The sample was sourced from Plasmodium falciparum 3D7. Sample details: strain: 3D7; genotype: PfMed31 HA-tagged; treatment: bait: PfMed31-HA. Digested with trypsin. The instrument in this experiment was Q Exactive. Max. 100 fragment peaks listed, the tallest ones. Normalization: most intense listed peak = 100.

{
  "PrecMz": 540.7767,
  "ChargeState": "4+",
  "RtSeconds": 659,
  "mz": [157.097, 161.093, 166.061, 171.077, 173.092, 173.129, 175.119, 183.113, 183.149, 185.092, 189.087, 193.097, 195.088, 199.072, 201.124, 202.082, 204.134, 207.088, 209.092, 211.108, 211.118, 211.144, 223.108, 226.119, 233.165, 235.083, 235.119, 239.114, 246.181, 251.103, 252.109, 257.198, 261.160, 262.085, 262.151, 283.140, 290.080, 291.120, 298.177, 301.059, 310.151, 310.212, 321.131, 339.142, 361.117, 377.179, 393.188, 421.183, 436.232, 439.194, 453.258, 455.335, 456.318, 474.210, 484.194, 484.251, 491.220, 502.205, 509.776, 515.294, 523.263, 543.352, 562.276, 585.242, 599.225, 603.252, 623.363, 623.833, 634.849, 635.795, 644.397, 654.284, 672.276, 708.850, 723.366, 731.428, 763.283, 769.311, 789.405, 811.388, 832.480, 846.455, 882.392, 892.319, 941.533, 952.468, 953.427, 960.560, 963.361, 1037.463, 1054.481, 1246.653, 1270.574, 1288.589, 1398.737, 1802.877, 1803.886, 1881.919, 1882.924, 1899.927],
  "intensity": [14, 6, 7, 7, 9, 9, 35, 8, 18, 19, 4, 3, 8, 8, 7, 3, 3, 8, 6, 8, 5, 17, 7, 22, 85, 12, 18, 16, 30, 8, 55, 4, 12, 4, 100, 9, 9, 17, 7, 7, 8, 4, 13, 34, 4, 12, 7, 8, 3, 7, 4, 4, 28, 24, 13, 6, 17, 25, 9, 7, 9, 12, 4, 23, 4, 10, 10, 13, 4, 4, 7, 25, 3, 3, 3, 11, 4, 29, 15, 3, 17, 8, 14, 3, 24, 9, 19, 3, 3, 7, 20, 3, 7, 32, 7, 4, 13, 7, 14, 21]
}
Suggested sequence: LFPSGNKKPHTAIDYNDSR
Certainty: 0.99
Not ruled out: n/a
Mods: none
Error: +0.8 ppm
Matched intensity: 37%
Protein: protein disulfide-isomerase (PF3D7_1134100, Q8II23)
Residues: 245-263
Observed mass: 2159.078 Da
Peak assignments:
y1: 175.119
a2: 233.165
b2: 261.160
y2: 262.151
internal-HTA: 310.151
y3: 377.179
b5-H2O: 484.251
y4: 491.220
y11-H2O^2+: 635.795
y5: 654.284
y12^2+: 708.850
y6: 769.311
y7: 882.392
y8: 953.427
y9-NH3: 1037.463
y9: 1054.481
y11-H2O: 1270.574
y11: 1288.589
y16: 1802.877
b17-NH3: 1881.919
b17-NH3 13C: 1882.924
y17: 1899.927